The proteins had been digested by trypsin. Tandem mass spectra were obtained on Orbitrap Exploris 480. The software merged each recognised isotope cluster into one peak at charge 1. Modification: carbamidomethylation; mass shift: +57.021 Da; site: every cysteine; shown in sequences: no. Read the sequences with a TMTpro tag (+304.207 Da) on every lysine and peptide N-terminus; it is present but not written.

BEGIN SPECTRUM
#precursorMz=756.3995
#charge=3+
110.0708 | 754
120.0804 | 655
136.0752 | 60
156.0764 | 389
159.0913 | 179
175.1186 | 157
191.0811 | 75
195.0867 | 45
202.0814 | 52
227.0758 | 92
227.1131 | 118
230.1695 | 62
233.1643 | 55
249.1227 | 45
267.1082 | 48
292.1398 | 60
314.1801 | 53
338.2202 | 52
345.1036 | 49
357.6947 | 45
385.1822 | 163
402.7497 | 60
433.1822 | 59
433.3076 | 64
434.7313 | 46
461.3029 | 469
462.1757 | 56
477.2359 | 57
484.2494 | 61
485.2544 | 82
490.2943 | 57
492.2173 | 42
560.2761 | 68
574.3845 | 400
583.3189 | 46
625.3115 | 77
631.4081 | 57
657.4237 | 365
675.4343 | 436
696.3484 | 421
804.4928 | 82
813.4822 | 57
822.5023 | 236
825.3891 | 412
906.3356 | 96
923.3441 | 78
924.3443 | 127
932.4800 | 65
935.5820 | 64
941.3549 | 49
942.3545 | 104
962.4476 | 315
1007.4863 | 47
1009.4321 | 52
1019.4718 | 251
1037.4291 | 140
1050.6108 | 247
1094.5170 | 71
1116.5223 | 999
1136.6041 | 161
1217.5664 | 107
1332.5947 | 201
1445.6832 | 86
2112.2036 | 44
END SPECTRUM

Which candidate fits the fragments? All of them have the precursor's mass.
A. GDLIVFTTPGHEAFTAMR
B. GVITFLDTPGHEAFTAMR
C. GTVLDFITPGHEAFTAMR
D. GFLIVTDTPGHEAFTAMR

The answer is GVITFLDTPGHEAFTAMR, option B. For the b and y ions, the match counts are 9 for A, 16 for B, 10 for C and 11 for D.

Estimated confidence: 0.99
Labelled peaks:
- y10, 1116.5223
- imm H, 110.0708
- imm F, 120.0804
- b2, 461.3029
- b4, 675.4343
- y6, 696.3484
- y7, 825.3891
- b3, 574.3845
- b4-H2O, 657.4237
- y8, 962.4476
- y9, 1019.4718
- b7, 1050.6108
- b5, 822.5023
- y12, 1332.5947
- y1, 175.1186
- y11, 1217.5664
- y13, 1445.6832
- b5-H2O, 804.4928
- y5, 625.3115
- b6, 935.5820
- a2, 433.3076
- int PGH, 292.1398
- int TFLD, 477.2359
- int HE, 267.1082
- int TF, 249.1227
- int GH, 195.0867
- int PGHEA, 492.2173